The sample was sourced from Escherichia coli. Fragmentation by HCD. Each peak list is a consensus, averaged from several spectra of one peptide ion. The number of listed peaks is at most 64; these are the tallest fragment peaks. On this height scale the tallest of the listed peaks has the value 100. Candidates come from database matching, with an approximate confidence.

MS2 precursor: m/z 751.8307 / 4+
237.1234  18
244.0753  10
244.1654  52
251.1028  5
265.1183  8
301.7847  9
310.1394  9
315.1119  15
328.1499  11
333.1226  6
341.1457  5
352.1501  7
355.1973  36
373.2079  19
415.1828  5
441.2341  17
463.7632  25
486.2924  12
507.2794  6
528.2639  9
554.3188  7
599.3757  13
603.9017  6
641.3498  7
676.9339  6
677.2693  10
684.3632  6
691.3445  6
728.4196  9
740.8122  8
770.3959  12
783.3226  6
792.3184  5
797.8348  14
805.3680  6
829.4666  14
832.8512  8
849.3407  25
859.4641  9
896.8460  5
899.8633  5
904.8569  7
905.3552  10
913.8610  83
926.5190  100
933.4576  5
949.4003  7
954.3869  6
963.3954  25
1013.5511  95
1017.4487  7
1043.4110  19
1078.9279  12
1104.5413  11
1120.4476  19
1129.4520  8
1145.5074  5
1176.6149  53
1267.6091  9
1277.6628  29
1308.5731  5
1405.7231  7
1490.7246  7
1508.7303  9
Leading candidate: CKSPDQYGDNCEVC(+57.02)GATYSPTELIEPK
Match confidence: 0.90
PTMs: carbamidomethylation on C14
Order not fixed by the main ion series: C1-C14, G15-A16, P26-K27
Assignments: 237.1234: internal-TY-CO | 244.1654: y2 | 251.1028: internal-YS | 265.1183: internal-TY | 310.1394: internal-PTE-H2O | 328.1499: internal-PTE | 341.1457: internal-PDQ | 352.1501: internal-TYS | 355.1973: y3-H2O | 373.2079: y3 | 415.1828: internal-SPTE | 441.2341: internal-PTEL | 463.7632: y8++ | 486.2924: y4 | 507.2794: y9++ | 554.3188: internal-PTELI | 599.3757: y5 | 728.4196: y6 | 829.4666: y7 | 926.5190: y8 | 1013.5511: y9 | 1176.6149: y10 | 1277.6628: y11 | 1405.7231: y13